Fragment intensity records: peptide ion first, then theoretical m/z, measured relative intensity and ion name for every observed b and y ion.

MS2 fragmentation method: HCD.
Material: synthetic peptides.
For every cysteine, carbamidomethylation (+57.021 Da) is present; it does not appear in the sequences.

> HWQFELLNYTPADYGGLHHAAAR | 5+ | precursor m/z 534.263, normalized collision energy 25
175.119/1.0 (y(1))
324.146/4.0 (b(2))
331.678/2.0 (y(6)^2)
351.518/3.0 (y(10)^3)
364.661/5.0 (b(5)^2)
388.230/4.0 (y(4))
416.730/4.0 (y(8)^2)
421.203/3.0 (b(6)^2)
445.241/17.0 (y(9)^2)
445.890/40.0 (y(13)^3)
452.204/13.0 (b(3))
479.573/10.0 (y(14)^3)
525.289/6.0 (y(5))
526.773/15.0 (y(10)^2)
584.286/18.0 (y(11)^2)
599.273/14.0 (b(4))
616.298/5.0 (b(9)^2)
619.805/12.0 (y(12)^2)
662.348/4.0 (y(6))
666.822/1.0 (b(10)^2)
668.331/100.0 (y(13)^2)
718.855/22.0 (y(14)^2)
728.315/29.0 (b(5))
800.387/10.0 (y(15)^2)
841.399/33.0 (b(6))
857.408/6.0 (y(16)^2)
889.475/2.0 (y(9))
954.483/6.0 (b(7))
1068.526/6.0 (b(8))
1231.589/1.0 (b(9))

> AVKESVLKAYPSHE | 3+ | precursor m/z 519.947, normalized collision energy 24
148.060/6.0 (y(1))
171.113/25.0 (b(2))
235.106/6.0 (y(4)^2)
285.119/13.0 (y(2))
416.203/14.0 (y(7)^2)
428.269/5.0 (b(8)^2)
463.787/13.0 (b(9)^2)
469.204/40.0 (y(4))
472.745/5.0 (y(8)^2)
515.282/9.0 (b(5))
545.319/10.0 (b(10)^2)
565.796/12.0 (y(10)^2)
614.351/14.0 (b(6))
630.317/30.0 (y(11)^2)
632.267/21.0 (y(5))
637.361/14.0 (b(12)^2)
694.364/100.0 (y(12)^2)
703.305/30.0 (y(6))
705.891/7.0 (b(13)^2)
727.435/18.0 (b(7))
743.899/3.0 (y(13)^2)
831.400/7.0 (y(7))
944.484/2.0 (y(8))

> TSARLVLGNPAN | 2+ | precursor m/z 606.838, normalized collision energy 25
133.061/16.0 (y(1))
189.087/2.0 (b(2))
204.098/2.0 (y(2))
301.151/100.0 (y(3))
415.194/5.0 (y(4))
416.225/2.0 (b(4))
456.767/39.0 (b(9)^2)
472.215/12.0 (y(5))
505.293/48.0 (b(10)^2)
529.309/3.0 (b(5))
540.812/32.0 (b(11)^2)
585.299/11.0 (y(6))
628.378/19.0 (b(6))
684.367/1.0 (y(7))
741.462/27.0 (b(7))
798.483/7.0 (b(8))
912.526/88.0 (b(9))
1080.616/9.0 (b(11))

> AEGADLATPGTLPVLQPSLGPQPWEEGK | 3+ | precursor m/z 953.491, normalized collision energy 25
147.113/3.0 (y(1))
204.134/6.0 (y(2))
258.108/5.0 (b(3))
333.177/6.0 (y(3))
444.173/4.0 (b(5))
485.735/7.0 (y(8)^2)
557.257/7.0 (b(6))
628.294/16.0 (b(7))
662.830/62.0 (y(12)^2)
729.341/18.0 (b(8))
745.352/28.0 (y(6))
881.462/10.0 (y(16)^2)
970.463/18.0 (y(8))
1027.484/38.0 (y(9))
1065.565/19.0 (y(20)^2)
1097.547/29.0 (b(12))
1140.568/10.0 (y(10))
1227.600/5.0 (y(11))
1293.668/15.0 (b(14))
1324.653/100.0 (y(12))
1406.753/7.0 (b(15))
1452.712/5.0 (y(13))
1534.811/13.0 (b(16))

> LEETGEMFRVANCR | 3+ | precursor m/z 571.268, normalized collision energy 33
175.119/3.0 (y(1))
243.134/18.0 (b(2))
372.177/2.0 (b(3))
388.203/1.0 (y(6)^2)
449.193/1.0 (y(3))
461.737/3.0 (y(7)^2)
520.230/3.0 (y(4))
527.258/9.0 (y(8)^2)
591.779/3.0 (y(9)^2)
619.298/3.0 (y(5))
620.290/21.0 (y(10)^2)
670.814/41.0 (y(11)^2)
735.335/100.0 (y(12)^2)
799.856/43.0 (y(13)^2)

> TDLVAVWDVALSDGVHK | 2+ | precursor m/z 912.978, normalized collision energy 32
147.113/14.0 (y(1))
217.082/25.0 (b(2))
284.172/23.0 (y(2))
330.166/96.0 (b(3))
429.234/32.0 (b(4))
440.262/38.0 (y(4))
500.271/61.0 (b(5))
555.289/11.0 (y(5))
599.340/20.0 (b(6))
613.812/3.0 (y(11)^2)
642.321/32.0 (y(6))
698.865/6.0 (y(13)^2)
755.405/27.0 (y(7))
785.419/8.0 (b(7))
826.442/33.0 (y(8))
900.446/4.0 (b(8))
925.510/26.0 (y(9))
1040.537/42.0 (y(10))
1070.552/3.0 (b(10))
1226.616/100.0 (y(11))
1325.685/35.0 (y(12))
1396.722/40.0 (y(13))
1495.790/6.0 (y(14))

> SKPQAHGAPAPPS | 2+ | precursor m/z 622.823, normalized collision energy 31
203.103/17.0 (y(2))
216.134/9.0 (b(2))
300.155/100.0 (y(3))
389.204/4.0 (b(8)^2)
468.245/3.0 (y(5))
473.249/16.0 (b(10)^2)
512.283/3.0 (b(5))
515.259/8.0 (y(11)^2)
521.775/17.0 (b(11)^2)
570.301/3.0 (b(12)^2)
579.307/2.0 (y(12)^2)
649.342/6.0 (b(6))
733.363/3.0 (y(8))
777.400/14.0 (b(8))
945.490/56.0 (b(10))
1029.511/16.0 (y(11))

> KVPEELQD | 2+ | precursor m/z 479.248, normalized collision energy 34
134.045/97.4 (y(1))
228.171/57.9 (b(2))
262.103/50.0 (y(2))
292.158/7.9 (b(5)^2)
325.223/5.3 (b(3))
348.700/7.9 (b(6)^2)
375.187/7.9 (y(3))
454.266/21.1 (b(4))
583.309/100.0 (b(5))
696.393/36.9 (b(6))
730.325/23.7 (y(6))
824.451/5.3 (b(7))

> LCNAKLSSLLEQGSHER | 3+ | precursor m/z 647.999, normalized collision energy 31
175.119/16.0 (y(1))
274.122/36.0 (b(2))
304.162/8.0 (y(2))
357.170/4.0 (y(6)^2)
421.691/12.0 (y(7)^2)
441.220/8.0 (y(3))
459.202/16.0 (b(4))
478.233/16.0 (y(8)^2)
494.268/12.0 (b(9)^2)
528.253/20.0 (y(4))
585.274/72.0 (y(5))
621.807/8.0 (y(11)^2)
678.349/4.0 (y(12)^2)
700.381/12.0 (b(6))
713.333/80.0 (y(6))
742.397/16.0 (y(13)^2)
777.915/16.0 (y(14)^2)
834.937/44.0 (y(15)^2)
842.375/100.0 (y(7))
874.445/24.0 (b(8))
914.952/20.0 (y(16)^2)
955.459/32.0 (y(8))
987.529/44.0 (b(9))
1100.613/12.0 (b(10))
1229.656/12.0 (b(11))
1242.607/8.0 (y(11))

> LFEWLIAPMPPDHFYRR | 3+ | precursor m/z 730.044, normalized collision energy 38
175.119/77.0 (y(1))
261.160/90.0 (b(2))
389.709/58.0 (y(5)^2)
390.202/66.0 (b(3))
447.222/8.0 (y(6)^2)
495.749/12.0 (y(7)^2)
544.275/100.0 (y(8)^2)
576.282/20.0 (b(4))
609.795/15.0 (y(9)^2)
658.322/82.0 (y(10)^2)
689.366/14.0 (b(5))
693.840/55.0 (y(11)^2)
750.382/51.0 (y(12)^2)
778.411/69.0 (y(5))
806.924/36.0 (y(13)^2)
899.964/10.0 (y(14)^2)
964.485/12.0 (y(15)^2)
990.490/3.0 (y(7))
1087.543/18.0 (y(8))
1315.636/5.0 (y(10))

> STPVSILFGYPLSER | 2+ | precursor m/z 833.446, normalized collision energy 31
175.119/7.0 (y(1))
189.087/3.0 (b(2))
286.140/4.0 (b(3))
304.162/2.0 (y(2))
385.208/5.0 (b(4))
391.194/4.0 (y(3))
472.240/3.0 (b(5))
504.278/1.0 (y(4))
541.287/1.0 (y(9)^2)
585.324/2.0 (b(6))
601.330/34.0 (y(5))
739.406/8.0 (y(13)^2)
764.394/19.0 (y(6))
821.415/81.0 (y(7))
968.484/100.0 (y(8))
1081.568/91.0 (y(9))
1194.652/24.0 (y(10))
1281.684/59.0 (y(11))
1380.752/7.0 (y(12))
1477.805/10.0 (y(13))

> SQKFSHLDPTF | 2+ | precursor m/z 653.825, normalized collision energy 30
166.086/15.0 (y(1))
216.098/41.0 (b(2))
267.134/29.0 (y(2))
344.193/5.0 (b(3))
358.180/4.0 (b(6)^2)
364.187/100.0 (y(3))
414.722/2.0 (b(7)^2)
472.235/50.0 (b(8)^2)
479.214/19.0 (y(4))
491.261/16.0 (b(4))
520.762/12.0 (b(9)^2)
546.280/9.0 (y(9)^2)
571.285/29.0 (b(10)^2)
578.293/8.0 (b(5))
592.298/2.0 (y(5))
715.352/16.0 (b(6))
729.357/15.0 (y(6))
816.389/8.0 (y(7))
828.436/30.0 (b(7))
943.463/96.0 (b(8))
963.457/15.0 (y(8))
1091.552/24.0 (y(9))
1141.564/6.0 (b(10))

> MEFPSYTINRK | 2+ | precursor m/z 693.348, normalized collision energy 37
147.113/10.0 (y(1))
261.090/87.0 (b(2))
303.214/2.0 (y(2))
397.730/3.0 (y(6)^2)
408.159/7.0 (b(3))
417.257/11.0 (y(3))
441.246/6.0 (y(7)^2)
489.772/24.0 (y(8)^2)
530.341/16.0 (y(4))
631.389/28.0 (y(5))
794.452/24.0 (y(6))
881.484/56.0 (y(7))
978.537/100.0 (y(8))
1125.605/15.0 (y(9))